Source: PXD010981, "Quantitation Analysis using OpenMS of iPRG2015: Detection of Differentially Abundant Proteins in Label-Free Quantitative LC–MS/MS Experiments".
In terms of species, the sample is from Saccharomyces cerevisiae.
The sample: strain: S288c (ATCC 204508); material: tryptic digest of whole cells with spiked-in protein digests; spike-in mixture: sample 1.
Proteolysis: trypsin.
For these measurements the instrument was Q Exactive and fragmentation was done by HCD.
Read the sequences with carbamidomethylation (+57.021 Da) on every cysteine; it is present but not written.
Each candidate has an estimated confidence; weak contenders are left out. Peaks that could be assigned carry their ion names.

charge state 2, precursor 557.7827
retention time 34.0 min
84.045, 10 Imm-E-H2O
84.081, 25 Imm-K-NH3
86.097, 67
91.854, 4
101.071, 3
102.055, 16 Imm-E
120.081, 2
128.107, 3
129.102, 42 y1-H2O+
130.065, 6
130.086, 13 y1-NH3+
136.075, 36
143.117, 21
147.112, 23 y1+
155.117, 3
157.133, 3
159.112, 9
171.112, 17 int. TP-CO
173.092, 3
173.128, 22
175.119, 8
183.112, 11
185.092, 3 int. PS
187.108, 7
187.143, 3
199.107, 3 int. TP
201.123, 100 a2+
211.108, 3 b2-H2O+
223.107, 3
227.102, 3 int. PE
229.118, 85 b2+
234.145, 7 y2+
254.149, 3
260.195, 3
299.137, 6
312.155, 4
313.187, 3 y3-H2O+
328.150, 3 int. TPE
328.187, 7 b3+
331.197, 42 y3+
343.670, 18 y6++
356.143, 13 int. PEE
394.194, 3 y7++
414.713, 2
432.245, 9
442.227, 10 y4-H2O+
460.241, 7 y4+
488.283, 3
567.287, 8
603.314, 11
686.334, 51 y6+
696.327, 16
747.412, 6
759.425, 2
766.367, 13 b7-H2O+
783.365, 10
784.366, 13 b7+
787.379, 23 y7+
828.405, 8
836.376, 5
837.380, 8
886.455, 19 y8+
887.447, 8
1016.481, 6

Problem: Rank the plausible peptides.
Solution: VEVTPEEPSK
Certainty: almost certain, 99%
Also possible: -

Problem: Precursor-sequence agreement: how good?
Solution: The computed m/z is 557.7850; the error is therefore -4.1 ppm.